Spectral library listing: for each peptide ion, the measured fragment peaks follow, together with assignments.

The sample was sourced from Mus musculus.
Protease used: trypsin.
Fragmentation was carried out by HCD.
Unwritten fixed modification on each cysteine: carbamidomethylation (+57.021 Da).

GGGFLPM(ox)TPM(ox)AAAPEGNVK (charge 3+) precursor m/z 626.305
<peaks>
ion at 101.072, 0.14
ion at 102.056, 0.07 (immonium E)
ion at 112.051, 0.28
ion at 119.082, 0.05
ion at 119.086, 0.13
ion at 120.081, 0.59 (immonium F)
ion at 129.055, 0.06
ion at 129.103, 0.26 (y_1-18)
ion at 130.086, 0.05 (y_1-17)
ion at 135.081, 0.28
ion at 136.062, 0.46
ion at 136.076, 0.30
ion at 141.091, 0.05
ion at 147.113, 0.14 (y_1)
ion at 152.057, 0.17
ion at 165.076, 0.07
ion at 172.072, 0.06 (b_3)
ion at 173.129, 0.06
ion at 175.119, 0.32
ion at 183.113, 0.11
ion at 193.036, 0.14
ion at 194.034, 0.13
ion at 201.124, 0.17
ion at 210.359, 0.07
ion at 210.364, 1.00
ion at 215.139, 0.22
ion at 243.134, 0.14
ion at 245.096, 0.19
ion at 249.160, 0.18
ion at 277.154, 0.06
ion at 291.145, 0.29 (a_4)
ion at 300.156, 0.05
ion at 301.115, 0.05 (internal EGN)
ion at 303.980, 0.26
ion at 312.050, 0.06
ion at 319.141, 0.17 (b_4)
ion at 322.175, 0.14 (y_6^2+)
ion at 346.144, 0.08 (internal PM(ox)T)
ion at 387.203, 0.05
ion at 404.229, 0.32 (a_5)
ion at 407.202, 0.06
ion at 417.246, 0.06 (y_4)
ion at 432.225, 0.05 (b_5)
ion at 447.257, 0.05
ion at 551.276, 0.14
ion at 582.309, 0.18
ion at 608.324, 0.06
ion at 643.342, 0.49 (y_6)
ion at 691.843, 0.07
ion at 714.380, 0.17 (y_7)
ion at 723.343, 0.26 (y_14^2+)
ion at 731.443, 0.07
ion at 732.445, 0.12
ion at 779.371, 0.05
ion at 780.377, 0.07
ion at 785.416, 0.15 (y_8)
ion at 845.529, 0.05
ion at 851.512, 0.07
ion at 856.456, 0.06 (y_9)
ion at 973.568, 0.05
ion at 974.572, 0.15
ion at 1008.487, 0.18
ion at 1036.541, 0.05 (y_11-64)
ion at 1100.543, 0.13 (y_11)
</peaks>
Assignment confidence: 99%

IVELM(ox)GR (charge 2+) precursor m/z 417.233
<peaks>
ion at 112.051, 0.16
ion at 120.081, 0.02
ion at 129.103, 0.02
ion at 136.062, 0.44
ion at 152.057, 0.22
ion at 158.093, 0.05 (y_1-17)
ion at 164.057, 0.07
ion at 175.119, 0.17 (y_1)
ion at 183.113, 0.02
ion at 185.165, 1.00 (a_2)
ion at 197.129, 0.02
ion at 201.124, 0.05 (internal VE-28)
ion at 205.822, 0.01
ion at 210.436, 0.02
ion at 210.442, 0.04
ion at 210.451, 0.17
ion at 210.459, 0.03
ion at 210.466, 0.01
ion at 213.160, 0.25 (b_2)
ion at 215.139, 0.01
ion at 229.119, 0.07 (internal VE)
ion at 232.141, 0.07 (y_2)
ion at 248.078, 0.01
ion at 250.094, 0.01
ion at 270.151, 0.05
ion at 290.146, 0.02
ion at 298.151, 0.02
ion at 303.975, 0.10
ion at 304.162, 0.01
ion at 312.049, 0.02
ion at 315.177, 0.02 (y_3-64)
ion at 330.060, 0.02
ion at 342.202, 0.03 (b_3)
ion at 346.974, 0.01
ion at 354.870, 0.01
ion at 360.689, 0.02 (y_6^2+)
ion at 371.064, 0.02
ion at 372.158, 0.02
ion at 379.176, 0.05 (y_3)
ion at 382.209, 0.02
ion at 385.351, 0.01
ion at 398.456, 0.01
ion at 400.220, 0.02
ion at 402.777, 0.01
ion at 418.996, 0.01
ion at 428.262, 0.11 (y_4-64)
ion at 492.259, 0.17 (y_4)
ion at 539.294, 0.07
ion at 557.305, 0.85 (y_5-64)
ion at 603.293, 0.10 (y_5-18)
ion at 615.842, 0.02
ion at 621.303, 0.89 (y_5)
ion at 656.373, 0.24 (y_6-64)
ion at 660.367, 0.01
ion at 720.371, 0.31 (y_6)
ion at 790.397, 0.01
</peaks>
Assignment confidence: 99%

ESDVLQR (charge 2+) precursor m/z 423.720
<peaks>
ion at 101.071, 0.04 (immonium Q)
ion at 102.056, 0.08 (a_1)
ion at 110.072, 0.04
ion at 112.051, 0.08
ion at 112.087, 0.01 (immonium R-17)
ion at 120.081, 0.04
ion at 126.055, 0.09
ion at 129.066, 0.01
ion at 129.102, 0.04
ion at 130.086, 0.02
ion at 136.062, 0.18
ion at 136.076, 0.01
ion at 144.066, 0.01
ion at 147.113, 0.03
ion at 152.057, 0.04
ion at 154.050, 0.02
ion at 156.052, 0.01
ion at 157.109, 0.01 (y_1-18)
ion at 158.092, 0.01 (y_1-17)
ion at 164.057, 0.01
ion at 169.097, 0.04
ion at 171.077, 0.13
ion at 175.119, 0.27 (y_1)
ion at 181.061, 0.04
ion at 187.108, 0.17 (internal DV-28)
ion at 189.087, 0.09 (a_2)
ion at 195.077, 0.01
ion at 199.072, 0.11 (b_2-18)
ion at 203.066, 0.01 (internal SD)
ion at 208.635, 0.02
ion at 209.140, 0.01
ion at 211.994, 0.03
ion at 211.998, 0.18
ion at 213.160, 0.01 (internal VL)
ion at 215.103, 0.04 (internal DV)
ion at 217.082, 0.03 (b_2)
ion at 242.150, 0.02 (internal LQ)
ion at 268.093, 0.04
ion at 268.141, 0.01
ion at 269.125, 0.01
ion at 285.167, 0.01 (y_2-18)
ion at 286.151, 0.09 (y_2-17)
ion at 296.088, 0.05
ion at 303.177, 0.45 (y_2)
ion at 303.972, 0.03
ion at 303.982, 0.02
ion at 314.098, 0.09 (b_3-18)
ion at 330.061, 0.02
ion at 332.109, 0.02 (b_3)
ion at 367.161, 0.07
ion at 381.225, 0.02
ion at 385.172, 0.27
ion at 396.295, 0.01
ion at 399.235, 0.07 (y_3-17)
ion at 399.287, 0.01
ion at 399.300, 0.01
ion at 413.167, 0.09 (b_4-18)
ion at 416.262, 1.00 (y_3)
ion at 515.330, 0.25 (y_4)
ion at 575.283, 0.02
ion at 576.971, 0.01
ion at 630.357, 0.27 (y_5)
ion at 639.279, 0.01
ion at 717.388, 0.09 (y_6)
</peaks>
Assignment confidence: 99%

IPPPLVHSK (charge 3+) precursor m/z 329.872
<peaks>
ion at 110.072, 0.15 (immonium H)
ion at 120.081, 0.03
ion at 126.055, 0.23
ion at 129.102, 0.12 (y_1-18)
ion at 130.086, 0.06 (y_1-17)
ion at 136.062, 0.08
ion at 147.113, 0.07 (y_1)
ion at 167.118, 0.06 (internal PP-28)
ion at 183.149, 0.26 (a_2)
ion at 186.106, 0.06 (y_3^2+)
ion at 195.113, 0.09 (internal PP)
ion at 199.108, 0.02
ion at 210.782, 0.04
ion at 210.787, 0.06
ion at 210.792, 0.05
ion at 210.798, 0.02
ion at 211.144, 0.17 (b_2)
ion at 211.550, 0.01
ion at 211.558, 0.09
ion at 211.566, 0.01
ion at 216.134, 0.06 (y_2-18)
ion at 225.098, 0.07 (internal HS)
ion at 234.145, 0.16 (y_2)
ion at 237.135, 0.05 (internal VH)
ion at 259.825, 0.06 (y_7^3+)
ion at 272.666, 0.01
ion at 292.176, 0.56 (y_8^3+)
ion at 303.974, 0.03
ion at 308.196, 0.04 (b_3)
ion at 310.212, 0.02 (internal PLV)
ion at 325.187, 0.04
ion at 331.703, 0.05 (y_6-18^2+)
ion at 340.708, 0.33 (y_6^2+)
ion at 353.193, 0.07 (y_3-18)
ion at 371.203, 0.18 (y_3)
ion at 373.714, 0.03
ion at 377.254, 0.02 (a_4)
ion at 378.214, 0.03
ion at 379.270, 0.02
ion at 380.229, 0.14 (y_7-18^2+)
ion at 389.234, 1.00 (y_7^2+)
ion at 405.249, 0.10 (b_4)
ion at 407.266, 0.07 (internal PPLV)
ion at 419.276, 0.03
ion at 428.754, 0.01 (y_8-18^2+)
ion at 437.761, 0.11 (y_8^2+)
ion at 447.271, 0.08 (internal PLVH)
ion at 452.262, 0.02 (y_4-18)
ion at 470.272, 0.11 (y_4)
ion at 476.323, 0.03
ion at 504.317, 0.04 (internal PPPLV)
ion at 516.327, 0.01
ion at 534.304, 0.06 (internal PLVHS)
ion at 544.324, 0.08 (internal PPLVH)
ion at 552.312, 0.04
ion at 565.345, 0.03 (y_5-18)
ion at 583.356, 0.16 (y_5)
ion at 631.357, 0.04 (internal PPLVHS)
ion at 641.377, 0.01 (internal PPPLVH)
ion at 649.366, 0.08
ion at 662.399, 0.10 (y_6-18)
ion at 680.409, 0.69 (y_6)
ion at 759.450, 0.02 (y_7-18)
ion at 777.462, 0.19 (y_7)
</peaks>
Assignment confidence: 99%